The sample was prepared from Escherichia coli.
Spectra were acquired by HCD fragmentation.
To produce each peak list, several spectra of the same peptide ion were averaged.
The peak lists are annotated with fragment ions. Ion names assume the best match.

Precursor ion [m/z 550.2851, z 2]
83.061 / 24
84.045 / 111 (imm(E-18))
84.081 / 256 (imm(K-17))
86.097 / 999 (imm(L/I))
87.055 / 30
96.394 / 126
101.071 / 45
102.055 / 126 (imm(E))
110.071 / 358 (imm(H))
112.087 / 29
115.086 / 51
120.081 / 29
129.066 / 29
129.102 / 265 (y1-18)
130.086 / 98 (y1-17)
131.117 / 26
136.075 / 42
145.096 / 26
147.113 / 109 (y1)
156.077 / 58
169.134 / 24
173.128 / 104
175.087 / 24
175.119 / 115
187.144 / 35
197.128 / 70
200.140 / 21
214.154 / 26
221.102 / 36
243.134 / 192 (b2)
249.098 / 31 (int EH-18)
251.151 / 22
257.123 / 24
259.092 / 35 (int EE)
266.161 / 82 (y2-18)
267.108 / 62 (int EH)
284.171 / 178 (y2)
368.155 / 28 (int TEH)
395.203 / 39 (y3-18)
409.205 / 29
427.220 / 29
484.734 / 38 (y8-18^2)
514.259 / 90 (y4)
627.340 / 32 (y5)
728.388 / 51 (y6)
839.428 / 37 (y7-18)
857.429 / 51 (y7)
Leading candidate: LEETLTEHK, 99%
Modified residues: none; Theoretical neutral mass: 1098.5557 Da; Explained intensity: 75%; Order taken from the database: L1-E2, T6-E7